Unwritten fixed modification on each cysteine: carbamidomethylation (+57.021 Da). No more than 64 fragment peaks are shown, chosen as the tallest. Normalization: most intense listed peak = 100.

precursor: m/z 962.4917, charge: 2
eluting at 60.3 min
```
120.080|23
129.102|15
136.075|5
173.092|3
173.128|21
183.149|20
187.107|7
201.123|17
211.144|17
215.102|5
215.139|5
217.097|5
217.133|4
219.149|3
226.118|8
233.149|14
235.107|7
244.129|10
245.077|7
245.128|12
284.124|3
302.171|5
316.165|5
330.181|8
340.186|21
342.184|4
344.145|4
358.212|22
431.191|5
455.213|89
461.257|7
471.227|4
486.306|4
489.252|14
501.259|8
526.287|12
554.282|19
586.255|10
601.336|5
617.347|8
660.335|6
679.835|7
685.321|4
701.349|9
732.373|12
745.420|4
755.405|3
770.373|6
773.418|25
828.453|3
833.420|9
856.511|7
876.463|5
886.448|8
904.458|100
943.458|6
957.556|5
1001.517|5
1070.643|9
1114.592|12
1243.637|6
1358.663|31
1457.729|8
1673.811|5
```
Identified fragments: 120.080 imm. F | 173.092 b2 | 215.139 y2-H2O | 233.149 y2 | 302.171 y3-H2O | 340.186 internal PIE | 342.184 internal LMP | 344.145 internal EDV | 358.212 internal PFL | 455.213 internal PIED | 471.227 internal MPIE | 486.306 internal KPFL | 489.252 internal PFLM | 501.259 b9^2 | 554.282 internal PIEDV | 660.335 b6 | 679.835 b12^2 | 701.349 internal PIEDVF | 745.420 a7 | 755.405 b7-H2O | 773.418 b7 | 876.463 a8 | 886.448 b8-H2O | 904.458 b8 | 1001.517 b9 | 1114.592 b10 | 1243.637 b11 | 1358.663 b12 | 1457.729 b13 | 1673.811 b15-H2O
ID: ATDKPFLMPIEDVFSIT 99%
PTMs: none
Calculated monoisotopic mass: 1922.9700 Da
Share of listed intensity explained: 62%
Cleavages seen: 10 of 16
Observed mass: 1922.969 Da

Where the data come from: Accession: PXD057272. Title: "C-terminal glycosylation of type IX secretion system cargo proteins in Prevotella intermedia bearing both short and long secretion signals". Source organism: Prevotella intermedia ATCC 25611 = DSM 20706. Experimental condition: strain: ATCC 25611; medium: brain-heart infusion and tryptic soy broth with hemin, vitamin K and cysteine; time: 24 h growth. Protein digestion was performed with trypsin. Instrument used: Orbitrap Fusion Lumos.